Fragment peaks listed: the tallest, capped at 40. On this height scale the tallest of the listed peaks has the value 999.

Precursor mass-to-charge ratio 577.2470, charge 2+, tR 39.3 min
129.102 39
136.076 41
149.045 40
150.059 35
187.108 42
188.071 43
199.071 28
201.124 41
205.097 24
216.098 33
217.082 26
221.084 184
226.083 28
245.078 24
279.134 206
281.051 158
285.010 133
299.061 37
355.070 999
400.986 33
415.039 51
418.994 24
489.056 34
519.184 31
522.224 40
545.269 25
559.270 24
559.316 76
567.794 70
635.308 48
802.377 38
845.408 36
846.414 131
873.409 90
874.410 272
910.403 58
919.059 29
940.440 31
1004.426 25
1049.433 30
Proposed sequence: NEM[Oxidation]QLKDEM, probability 0.90
Intensity explained: 9%
Cleavages seen: 4 of 8
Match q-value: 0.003
Protein: Rho-associated protein kinase 1 (ROCK1, Q13464)
Organism: Homo sapiens
Neutral mass: 1152.479 Da
Ions assigned: y1 = 150.06; a2 = 216.10; b2-H2O = 226.08; b4 = 519.18; y4 = 522.22; y5 = 635.31; y7 = 910.40; b8-CH4SO = 940.44

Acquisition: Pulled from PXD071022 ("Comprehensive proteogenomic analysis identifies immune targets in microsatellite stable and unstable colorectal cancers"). The sample originates from Homo sapiens. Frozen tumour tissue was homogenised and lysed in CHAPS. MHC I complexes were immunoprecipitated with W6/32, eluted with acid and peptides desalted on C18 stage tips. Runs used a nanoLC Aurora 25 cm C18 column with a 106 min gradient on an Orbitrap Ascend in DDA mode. Sample details: material: primary tumor tissue (large intestine); clinical group: colorectal adenocarcinoma; extract: HLA class I peptides (W6/32 immunoprecipitation). Sample preparation did not include digestion with a protease. Instrument: Orbitrap Ascend.